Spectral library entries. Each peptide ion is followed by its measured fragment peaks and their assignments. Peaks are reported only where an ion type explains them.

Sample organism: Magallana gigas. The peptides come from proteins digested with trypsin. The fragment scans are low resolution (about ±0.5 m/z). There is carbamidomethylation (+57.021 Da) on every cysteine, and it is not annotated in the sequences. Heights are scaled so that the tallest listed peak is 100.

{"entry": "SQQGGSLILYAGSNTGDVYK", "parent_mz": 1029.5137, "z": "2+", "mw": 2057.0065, "ms2": [[1749.94, 5, "b18 isotope"], [1748.92, 6, "b18"], [1714.90, 13, "y17"], [1514.86, 6, "y14 isotope"], [1513.84, 9, "y14"], [1401.69, 21, "y13 isotope"], [1400.72, 27, "y13"], [1288.65, 43, "y12 isotope"], [1287.66, 100, "y12"], [1174.54, 91, "y11"], [1119.60, 10, "b11 isotope"], [1118.58, 22, "b11"], [1100.50, 17, "b11-H2O"], [1047.60, 7, "b10"], [1012.51, 39, "y10 isotope"], [1011.48, 90, "y10"], [994.45, 8, "y10-NH3"], [993.47, 5, "y10-H2O"], [941.45, 24, "y9 isotope"], [940.48, 72, "y9"], [921.94, 17, "y18 2+"], [885.51, 5, "b9 isotope"], [884.51, 27, "b9"], [883.44, 16, "y8"], [866.53, 19, "b9-H2O"], [796.49, 13, "y7"], [772.53, 5, "b8 isotope"], [771.46, 19, "b8"], [754.55, 11, "b8-H2O isotope"], [753.48, 20, "b8-H2O"], [682.35, 10, "y6"], [658.36, 7, "b7"], [640.32, 7, "b7-H2O"]]}
Match confidence: 99%

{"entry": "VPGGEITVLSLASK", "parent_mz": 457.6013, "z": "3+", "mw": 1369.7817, "ms2": [[754.42, 13, "b8 isotope"], [753.47, 40, "b8"], [717.52, 11, "y7"], [699.53, 6, "y7-H2O"], [655.46, 6, "b7 isotope"], [654.41, 23, "b7"], [636.42, 16, "y13 2+ or b7-H2O"], [619.43, 13, "y6 isotope"], [618.43, 60, "y6"], [612.93, 7, "b13 2+"], [600.38, 10, "y6-H2O"], [569.34, 10, "b12 2+"], [553.25, 9, "b6"], [533.96, 7, "b11 2+"], [524.90, 21, "b11-H2O 2+"], [506.36, 11, "y5 isotope"], [505.35, 66, "y5"], [477.44, 21, "b10 2+"], [441.25, 27, "b5 isotope"], [440.26, 100, "b5"], [433.93, 61, "b9 2+"], [422.31, 5, "b5-H2O"], [418.39, 17, "y4"], [409.78, 7, "y8 2+"], [377.43, 15, "b8 2+"], [368.38, 62, "b8-H2O 2+"], [359.47, 22, "y7 2+"], [327.80, 22, "b7 2+"], [309.74, 20, "y6 2+"], [305.30, 12, "y3"]]}
Match confidence: 99%

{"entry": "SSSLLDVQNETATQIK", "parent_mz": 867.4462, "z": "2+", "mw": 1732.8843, "ms2": [[1588.65, 14, "b15 isotope"], [1587.70, 14, "b15"], [1570.68, 6, "b15-NH3"], [1475.65, 8, "b14 isotope"], [1474.67, 11, "b14"], [1457.60, 6, "b14-NH3"], [1360.63, 12, "y12 isotope"], [1359.63, 23, "y12"], [1347.56, 6, "b13 isotope"], [1346.57, 8, "b13"], [1247.53, 36, "y11 isotope"], [1246.53, 91, "y11"], [1245.49, 18, "b12"], [1228.57, 11, "y11-H2O or b12-NH3"], [1227.48, 7, "b12-H2O"], [1175.45, 6, "b11 isotope"], [1174.45, 10, "b11"], [1132.53, 16, "y10 isotope"], [1131.55, 42, "y10"], [1114.44, 6, "y10-NH3"], [1073.43, 13, "b10"], [1056.42, 6, "b10-NH3"], [1033.42, 39, "y9 isotope"], [1032.42, 100, "y9"], [1016.33, 7, "y9-NH3 isotope"], [1015.42, 17, "y9-NH3"], [1014.41, 11, "y9-H2O"], [905.36, 19, "y8 isotope"], [904.42, 55, "y8"], [858.43, 29, "precursor-H2O 2+"], [831.47, 7, "b8 isotope"], [830.38, 16, "b8"], [790.38, 23, "y7"], [780.52, 15, "y14 2+"], [771.36, 9, "y14-H2O 2+"], [736.99, 11, "y13 2+"], [703.38, 7, "b7 isotope"], [702.29, 34, "b7"], [684.33, 15, "b7-H2O"], [662.33, 7, "y6 isotope"], [661.35, 34, "y6"], [603.26, 17, "b6"], [585.26, 14, "b6-H2O"], [560.27, 19, "y5"], [490.27, 7, "y4 isotope"], [489.26, 38, "y4"], [488.23, 13, "b5"], [470.30, 9, "b5-H2O"], [388.28, 9, "y3"], [375.15, 6, "b4"]]}
Match confidence: 99%

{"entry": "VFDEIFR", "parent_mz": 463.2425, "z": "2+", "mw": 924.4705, "ms2": [[827.46, 4, "y6 isotope"], [826.44, 9, "y6"], [680.35, 28, "y5 isotope"], [679.38, 100, "y5"], [605.44, 2, "b5 isotope"], [604.32, 4, "b5"], [565.28, 3, "y4 isotope"], [564.35, 9, "y4"], [491.11, 4, "b4"], [436.35, 2, "y3 isotope"], [435.34, 8, "y3"], [362.27, 7, "b3"], [322.31, 6, "y2"], [247.21, 23, "b2"], [219.18, 25, "a2"], [175.12, 4, "y1"]]}
Match confidence: 99%

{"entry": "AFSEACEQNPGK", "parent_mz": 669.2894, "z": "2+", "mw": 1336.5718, "ms2": [[1120.43, 5, "y10 isotope"], [1119.36, 14, "y10"], [1038.29, 12, "b9 isotope"], [1037.28, 26, "b9"], [1032.41, 7, "y9"], [1020.26, 9, "b9-NH3"], [1019.31, 6, "b9-H2O"], [923.24, 14, "b8"], [904.34, 9, "y8 isotope"], [903.32, 22, "y8"], [833.32, 10, "y7 isotope"], [832.30, 32, "y7"], [795.32, 7, "b7"], [659.99, 100, "precursor-H2O 2+"], [654.30, 6, "y6-H2O"], [648.35, 6, "b6-H2O"], [560.06, 35, "y10 2+"], [543.26, 14, "y5"], [506.19, 7, "b5"], [488.17, 6, "b5-H2O"], [417.25, 6, "b4-H2O"], [415.26, 18, "y4"], [301.19, 25, "y3"]]}
Match confidence: 90%